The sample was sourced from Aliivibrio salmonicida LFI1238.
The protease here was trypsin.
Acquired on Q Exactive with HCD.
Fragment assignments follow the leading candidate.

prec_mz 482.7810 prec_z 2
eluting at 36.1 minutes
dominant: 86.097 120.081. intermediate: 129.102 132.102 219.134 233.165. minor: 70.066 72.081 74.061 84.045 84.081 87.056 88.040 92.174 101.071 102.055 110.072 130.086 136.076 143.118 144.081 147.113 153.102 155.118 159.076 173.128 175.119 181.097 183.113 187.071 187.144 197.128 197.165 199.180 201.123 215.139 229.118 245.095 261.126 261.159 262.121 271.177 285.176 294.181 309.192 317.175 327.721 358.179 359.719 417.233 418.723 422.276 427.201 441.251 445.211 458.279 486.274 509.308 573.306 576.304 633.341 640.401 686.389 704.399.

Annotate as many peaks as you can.
70.07	immonium P
84.08	immonium K-17
86.10	immonium L/I
120.08	immonium F
132.10	y1
201.12	y2-18
219.13	y2
233.17	a2
245.10	int. PM(+15.99)
261.13	int. M(+15.99)L
261.16	b2
317.18	b5^2
358.18	int. PM(+15.99)L
417.23	b7^2
445.21	int. PM(+15.99)LS
486.27	int. LKPM(+15.99)
576.30	y5
633.34	b5
640.40	y6-64
686.39	y6-18
704.40	y6

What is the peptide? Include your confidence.
FLKPM(+15.99)LSL, almost certain, 99%

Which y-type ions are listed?
y1, y2, y5 and y6.

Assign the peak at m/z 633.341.
Peak at m/z 633.341, assigned b5: the first 5 residues (FLKPM), charge 1+.